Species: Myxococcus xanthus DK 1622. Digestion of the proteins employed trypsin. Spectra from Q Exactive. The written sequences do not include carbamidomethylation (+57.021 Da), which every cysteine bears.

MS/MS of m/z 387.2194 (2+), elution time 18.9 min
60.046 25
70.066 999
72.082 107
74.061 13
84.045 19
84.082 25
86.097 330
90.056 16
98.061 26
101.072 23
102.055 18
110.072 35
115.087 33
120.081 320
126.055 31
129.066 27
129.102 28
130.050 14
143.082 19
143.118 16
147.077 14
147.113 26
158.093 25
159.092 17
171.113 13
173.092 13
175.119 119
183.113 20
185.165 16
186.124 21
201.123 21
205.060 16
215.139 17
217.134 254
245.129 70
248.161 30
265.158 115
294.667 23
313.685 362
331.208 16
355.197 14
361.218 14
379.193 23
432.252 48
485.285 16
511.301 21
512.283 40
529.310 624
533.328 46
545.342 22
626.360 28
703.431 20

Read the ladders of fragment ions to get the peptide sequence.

The 2+ precursor ion, m/z 387.2194, has neutral mass 772.424 Da.

y series, read from the C-terminus, beginning at water plus a proton (19.018):
y1 175.119: +156.101 = R
y? 331.208: +156.089 = a gap (could be R, or G + V, in either order)
y? 432.252: +101.044 = T
y? 529.310: +97.058 = P
y? 626.360: +97.050 = P
Last y ion to MH+: 147.07 = F

That gives FPPT<156.089>R; these steps do not settle the rest.

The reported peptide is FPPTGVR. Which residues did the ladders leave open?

- GV: calculated 156.090, observed 156.089
Its calculated mass is 772.423 Da, and the precursor gives 772.424.

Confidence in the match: 99%
Peak annotations:
  175.119 y1
  331.208 y3
  432.252 y4
  529.310 y5
  265.158 y5++
  626.360 y6
  313.685 y6++
  245.129 b2
  158.093 y1-NH3
  511.301 y5-H2O
  512.283 y5-NH3
  217.134 a2
  355.197 int. PTGV
  70.066 imm P
  72.082 imm V
  74.061 imm T
  120.081 imm F